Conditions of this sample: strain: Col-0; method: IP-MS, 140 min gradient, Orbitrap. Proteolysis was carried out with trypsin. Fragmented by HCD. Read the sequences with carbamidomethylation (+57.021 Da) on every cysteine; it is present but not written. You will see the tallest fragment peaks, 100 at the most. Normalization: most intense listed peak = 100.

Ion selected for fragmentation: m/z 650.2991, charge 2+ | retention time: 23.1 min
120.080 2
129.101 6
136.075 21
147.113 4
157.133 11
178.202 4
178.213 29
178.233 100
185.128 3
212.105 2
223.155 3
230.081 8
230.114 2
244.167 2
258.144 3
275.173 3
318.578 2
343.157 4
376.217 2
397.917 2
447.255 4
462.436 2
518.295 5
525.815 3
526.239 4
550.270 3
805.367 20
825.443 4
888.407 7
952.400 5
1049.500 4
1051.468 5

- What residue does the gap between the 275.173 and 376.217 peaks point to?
  Delta = 101.044; match: threonine (T) (residue mass 101.048).

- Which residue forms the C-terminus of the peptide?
  Lysine, symbol K.

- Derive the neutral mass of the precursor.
  The value is 1298.584 Da, the product of (m/z − 1.00728) and 2.

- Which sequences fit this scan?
  ALYM(ox)GDDAATQK [0.99]

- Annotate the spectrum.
  129.101 = y1-H2O, 136.075 = imm(Y), 147.113 = y1, 157.133 = a2, 185.128 = b2, 258.144 = y2-NH3, 275.173 = y2, 376.217 = y3, 447.255 = y4, 518.295 = y5, 805.367 = y8, 888.407 = y9-CH4SO, 952.400 = y9, 1051.468 = y10-CH4SO

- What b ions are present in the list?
  b2.

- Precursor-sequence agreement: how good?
  The calculated m/z equals 650.2979; accordingly, the error equals +1.8 ppm.

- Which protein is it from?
  (thale cress) hypothetical protein (At3g13940, A0A7G2EPU5), residues 206 to 217 (not unique: other genes encoding it, 2).

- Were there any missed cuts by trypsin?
  Missed sites: 0.